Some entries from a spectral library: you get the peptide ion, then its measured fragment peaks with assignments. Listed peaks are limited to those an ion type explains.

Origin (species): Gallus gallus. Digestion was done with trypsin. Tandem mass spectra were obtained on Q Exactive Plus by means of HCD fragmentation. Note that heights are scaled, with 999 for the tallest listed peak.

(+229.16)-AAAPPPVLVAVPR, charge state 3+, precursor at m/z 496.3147
[112.087,14] = imm(R-NH3)
[169.133,64] = internal PV-CO
[171.112,25] = internal VA
[175.119,71] = y1
[185.163,41] = internal VL-CO
[197.128,51] = internal PV
[213.159,34] = internal VL
[230.169,116] = cleaved tag
[255.144,145] = y2-NH3
[272.171,91] = y2
[284.195,41] = internal LVA
[294.180,17] = internal PPV
[301.207,36] = b1
[310.211,19] = internal PVL
[344.249,18] = a2
[354.213,19] = y3-NH3
[371.238,54] = y3
[372.242,138] = b2
[391.232,25] = internal PPPV
[415.285,61] = a3
[442.276,238] = y4
[443.280,999] = b3
[474.304,33] = y9(2+)
[480.314,17] = internal PVLVA
[540.334,84] = b4
[541.344,198] = y5
[654.428,207] = y6
[753.497,71] = y7
[833.507,56] = b7
[850.550,237] = y8
Probability correct: 99%

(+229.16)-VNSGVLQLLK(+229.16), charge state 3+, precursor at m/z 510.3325
[101.071,112] = imm(Q)
[214.153,39] = internal LQ-CO
[230.169,242] = cleaved tag
[242.149,196] = internal LQ
[245.185,27] = y2(2+)
[301.243,31] = a1
[329.238,88] = b1
[376.274,791] = y1
[443.280,48] = b2
[489.358,804] = y2
[504.331,37] = p-H2O(3+)
[512.300,40] = b3-H2O
[530.312,77] = b3
[559.340,46] = a4
[569.318,31] = b4-H2O
[587.333,645] = b4
[602.442,408] = y3
[658.408,279] = a5
[686.401,999] = b5
[713.473,136] = y4-NH3
[730.500,134] = y4
[799.485,264] = b6
[927.545,122] = b7
Probability correct: 99%

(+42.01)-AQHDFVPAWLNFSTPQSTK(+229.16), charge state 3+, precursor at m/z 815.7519
[110.071,145] = imm(H)
[120.081,243] = imm(F)
[159.091,739] = imm(W)
[198.121,46] = internal PQ-CO
[226.117,141] = internal PQ
[228.134,102] = internal LN
[230.169,201] = cleaved tag
[234.122,71] = internal NF-CO
[262.116,52] = internal NF
[355.174,151] = internal PAW
[376.273,354] = y1
[379.171,101] = b3
[395.235,324] = y5(2+)
[419.195,53] = b7(2+)
[477.323,191] = y2
[494.196,379] = b4
[499.227,69] = internal HDFV
[564.353,433] = y3
[613.267,84] = a5
[641.265,609] = b5
[675.381,80] = y4-NH3
[692.408,179] = y4
[712.336,120] = a6
[729.369,78] = internal PAWLNF
[740.334,958] = b6
[771.448,56] = y5-H2O
[789.464,999] = y5
[837.385,54] = b7
[890.504,130] = y6
[908.426,384] = b8
[977.536,161] = y7
[1066.503,68] = a9
[1094.495,73] = b9
Probability correct: 99%

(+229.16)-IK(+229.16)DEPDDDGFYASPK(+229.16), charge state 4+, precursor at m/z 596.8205
[120.081,645] = imm(F)
[136.076,949] = imm(Y)
[157.097,28] = internal SP-CO
[159.077,20] = internal AS
[185.092,22] = internal SP
[207.113,57] = internal YA-CO
[230.170,193] = cleaved tag
[235.107,52] = internal YA
[237.168,367] = y2(2+)
[271.678,19] = y3-H2O(2+)
[280.684,37] = y3(2+)
[343.254,23] = b1
[350.758,31] = b2(2+)
[376.275,382] = y1
[408.273,277] = b3(2+)
[472.794,236] = b4(2+)
[473.330,786] = y2
[542.349,34] = y3-H2O
[560.359,258] = y3
[569.827,30] = b6-H2O(2+)
[578.833,224] = b6(2+)
[613.384,47] = y4-H2O
[627.339,35] = b7-H2O(2+)
[631.397,191] = y4
[636.347,202] = b7(2+)
[684.855,44] = b8-H2O(2+)
[693.860,323] = b8(2+)
[722.371,999] = b9(2+)
[786.898,35] = b10-H2O(2+)
[794.459,41] = y5
[795.418,33] = p(3+)
[795.905,474] = b10(2+)
[815.543,53] = b3
[877.437,55] = b11(2+)
Probability correct: 99%

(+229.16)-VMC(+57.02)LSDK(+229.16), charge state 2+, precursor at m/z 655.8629
[230.170,999] = cleaved tag
[301.242,137] = a1
[329.238,200] = b1
[376.275,411] = y1
[460.276,66] = b2
[491.302,76] = y2
[578.333,82] = y3
[592.314,52] = a3
[620.298,62] = b3
[646.865,74] = p-H2O(2+)
[647.361,98] = p-NH3(2+)
[705.402,47] = a4
[733.401,60] = b4
[820.429,48] = b5
[851.444,98] = y5
[935.455,144] = b6
[982.496,168] = y6
Probability correct: 99%

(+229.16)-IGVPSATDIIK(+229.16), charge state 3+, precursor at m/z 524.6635
[145.096,19] = internal AT-CO
[155.082,28] = internal AT-H2O
[157.096,19] = internal GV
[167.081,86] = internal PS-H2O
[173.092,46] = internal AT
[185.092,55] = internal PS
[189.086,23] = internal TD-CO
[217.081,49] = internal TD
[230.170,247] = cleaved tag
[238.118,40] = internal PSA-H2O
[256.129,27] = internal PSA
[270.107,47] = internal ATD-H2O
[288.118,19] = internal ATD
[315.258,42] = a1
[330.165,22] = internal TDI
[343.254,90] = b1
[359.248,20] = y1-NH3
[376.275,854] = y1
[400.275,291] = b2
[471.348,218] = a3
[472.203,85] = internal PSATD
[489.359,999] = y2
[499.343,966] = b3
[602.443,201] = y3
[655.432,45] = a5
[665.417,212] = b5-H2O
[683.427,236] = b5
[717.469,144] = y4
[726.469,60] = a6
[736.452,24] = b6-H2O
[754.465,133] = b6
[818.515,42] = y5
[837.508,18] = b7-H2O
[855.504,26] = b7
[952.521,27] = b8-H2O
[970.538,345] = b8
Probability correct: 99%